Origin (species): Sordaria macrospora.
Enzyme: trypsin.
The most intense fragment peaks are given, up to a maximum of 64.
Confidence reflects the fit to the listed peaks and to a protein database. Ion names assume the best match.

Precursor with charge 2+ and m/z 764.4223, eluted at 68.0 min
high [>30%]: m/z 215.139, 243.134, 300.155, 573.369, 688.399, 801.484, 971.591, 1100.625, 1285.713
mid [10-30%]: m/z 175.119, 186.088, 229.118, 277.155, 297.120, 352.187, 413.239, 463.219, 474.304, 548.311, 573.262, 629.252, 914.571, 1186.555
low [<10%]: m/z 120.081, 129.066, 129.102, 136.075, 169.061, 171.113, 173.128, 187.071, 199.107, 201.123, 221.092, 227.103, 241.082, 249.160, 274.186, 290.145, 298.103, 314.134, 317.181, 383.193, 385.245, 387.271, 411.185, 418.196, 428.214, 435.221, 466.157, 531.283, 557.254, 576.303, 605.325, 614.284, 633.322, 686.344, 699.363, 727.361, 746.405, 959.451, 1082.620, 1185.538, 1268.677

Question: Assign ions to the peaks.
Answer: {"175.12": "y1", "274.19": "y2", "387.27": "y3", "474.30": "y4", "573.37": "y5", "688.40": "y6", "801.48": "y7", "914.57": "y8", "971.59": "y9", "1100.63": "y10", "1285.71": "y12", "243.13": "b2", "300.16": "b3", "428.21": "b4", "557.25": "b5", "614.28": "b6", "727.36": "b7", "1082.62": "y10-H2O", "1268.68": "y12-NH3", "699.36": "y13-NH3^2", "411.19": "b4-NH3", "215.14": "a2", "169.06": "EG-H2O internal", "171.11": "GI internal", "173.13": "SL-CO internal", "186.09": "GQ internal", "187.07": "EG internal", "201.12": "SL internal", "229.12": "LD internal", "413.24": "EGIL internal"}

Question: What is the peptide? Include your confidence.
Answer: LEGQEGILDVSLVR
Assignment confidence: 0.99